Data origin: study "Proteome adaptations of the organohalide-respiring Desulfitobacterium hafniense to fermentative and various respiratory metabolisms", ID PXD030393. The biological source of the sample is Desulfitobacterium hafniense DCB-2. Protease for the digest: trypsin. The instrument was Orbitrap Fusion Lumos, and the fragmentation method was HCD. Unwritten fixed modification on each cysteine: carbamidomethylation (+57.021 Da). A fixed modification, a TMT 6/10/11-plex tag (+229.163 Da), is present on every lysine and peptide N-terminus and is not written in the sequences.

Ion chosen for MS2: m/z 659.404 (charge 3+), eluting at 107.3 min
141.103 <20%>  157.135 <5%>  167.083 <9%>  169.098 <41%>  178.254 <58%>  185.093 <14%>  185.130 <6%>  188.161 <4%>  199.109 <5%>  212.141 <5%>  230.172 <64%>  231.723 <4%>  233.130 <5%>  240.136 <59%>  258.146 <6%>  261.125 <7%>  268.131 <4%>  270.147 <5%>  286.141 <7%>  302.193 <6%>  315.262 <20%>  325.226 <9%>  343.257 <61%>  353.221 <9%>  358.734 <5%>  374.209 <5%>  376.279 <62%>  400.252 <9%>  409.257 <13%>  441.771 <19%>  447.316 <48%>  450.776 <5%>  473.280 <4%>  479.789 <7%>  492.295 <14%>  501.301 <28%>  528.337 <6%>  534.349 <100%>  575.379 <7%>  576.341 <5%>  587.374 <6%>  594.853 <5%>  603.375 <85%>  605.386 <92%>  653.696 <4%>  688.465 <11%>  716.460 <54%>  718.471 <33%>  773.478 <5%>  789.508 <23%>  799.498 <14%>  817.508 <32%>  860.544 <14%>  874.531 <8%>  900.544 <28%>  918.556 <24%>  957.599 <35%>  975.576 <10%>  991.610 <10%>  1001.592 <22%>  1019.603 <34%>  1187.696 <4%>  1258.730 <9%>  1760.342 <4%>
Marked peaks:
* 376.28 = y1
* 447.32 = y2
* 534.35 = y3
* 605.39 = y4
* 718.47 = y5
* 789.51 = y6
* 860.54 = y7
* 957.60 = y8
* 343.26 = b1
* 603.38 = b3
* 716.46 = b4
* 817.51 = b5
* 918.56 = b6
* 1019.60 = b7
* 1187.70 = b9
* 1258.73 = b10
* 587.37 = y4-H2O
* 799.50 = b5-H2O
* 900.54 = b6-H2O
* 1001.59 = b7-H2O
* 315.26 = a1
* 575.38 = a3
* 688.47 = a4
* 991.61 = a7
* 141.10 = internal PA-CO
* 157.14 = internal AL-CO
* 169.10 = internal PA
* 185.13 = internal AL
* 199.11 = internal TP
* 233.13 = internal PY-CO
* 240.14 = internal PAA
* 261.13 = internal PY
* 270.15 = internal TPA
* 353.22 = internal PAAL
* 374.21 = internal PYI
* 230.17 = tag ion
Interpretation: IPYITTTPAALASAK
Confidence in the match: almost certain, 99%
Mods: only the fixed ones
Protein's organism: Desulfitobacterium hafniense
Precursor neutral mass: 1975.190 Da
Order not shown by the fragments: P2-Y3